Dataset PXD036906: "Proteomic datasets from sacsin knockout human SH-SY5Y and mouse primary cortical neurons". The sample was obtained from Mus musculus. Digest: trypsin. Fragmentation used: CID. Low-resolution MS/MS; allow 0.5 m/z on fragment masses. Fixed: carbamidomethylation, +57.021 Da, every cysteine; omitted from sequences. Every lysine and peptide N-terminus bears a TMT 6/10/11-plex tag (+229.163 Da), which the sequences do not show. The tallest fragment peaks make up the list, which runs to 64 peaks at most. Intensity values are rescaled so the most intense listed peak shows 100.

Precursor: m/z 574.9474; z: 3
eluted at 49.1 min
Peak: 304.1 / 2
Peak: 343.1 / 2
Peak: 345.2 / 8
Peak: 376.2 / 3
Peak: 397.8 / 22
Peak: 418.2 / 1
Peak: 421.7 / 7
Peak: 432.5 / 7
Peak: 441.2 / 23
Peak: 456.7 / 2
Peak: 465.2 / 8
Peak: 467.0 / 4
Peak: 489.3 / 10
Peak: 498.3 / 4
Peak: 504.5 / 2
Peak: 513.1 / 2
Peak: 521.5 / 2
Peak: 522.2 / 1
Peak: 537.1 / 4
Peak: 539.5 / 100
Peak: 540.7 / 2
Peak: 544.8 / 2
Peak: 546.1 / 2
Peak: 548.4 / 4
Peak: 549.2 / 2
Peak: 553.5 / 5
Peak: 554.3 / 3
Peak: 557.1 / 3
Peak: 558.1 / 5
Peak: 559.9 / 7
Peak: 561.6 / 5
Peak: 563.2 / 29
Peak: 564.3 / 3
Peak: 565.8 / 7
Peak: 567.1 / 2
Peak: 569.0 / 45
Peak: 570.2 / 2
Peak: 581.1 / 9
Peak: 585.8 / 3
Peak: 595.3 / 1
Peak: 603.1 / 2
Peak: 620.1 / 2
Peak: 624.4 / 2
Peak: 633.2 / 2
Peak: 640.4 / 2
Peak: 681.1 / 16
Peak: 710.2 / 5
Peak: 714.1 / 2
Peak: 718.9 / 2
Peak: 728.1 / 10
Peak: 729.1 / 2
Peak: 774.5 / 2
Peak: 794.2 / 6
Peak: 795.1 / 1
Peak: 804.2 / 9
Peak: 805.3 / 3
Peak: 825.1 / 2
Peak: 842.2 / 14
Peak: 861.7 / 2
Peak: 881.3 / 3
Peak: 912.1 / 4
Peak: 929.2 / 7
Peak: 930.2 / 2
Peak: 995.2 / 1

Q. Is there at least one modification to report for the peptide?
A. None.

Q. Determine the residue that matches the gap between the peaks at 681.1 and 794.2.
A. They sit 113.1 apart, and that matches leucine or isoleucine (L/I) (residue mass 113.1).

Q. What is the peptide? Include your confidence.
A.
* YSSNLSNFNYER (99%)

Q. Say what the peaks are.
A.
  304.1 y2
  397.8 b5^2
  421.7 y6^2
  441.2 b6^2
  465.2 y7^2
  467.0 y3
  489.3 b7-18^2
  569.0 precursor-18^3
  581.1 y4
  681.1 b4
  728.1 y5
  729.1 y5 M+1
  794.2 b5
  795.1 b5 M+1
  842.2 y6
  881.3 b6
  929.2 y7
  930.2 y7 M+1

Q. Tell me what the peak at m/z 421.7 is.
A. Peak at m/z 421.7, assigned y6^2: the last 6 residues (NFNYER), charge 2+.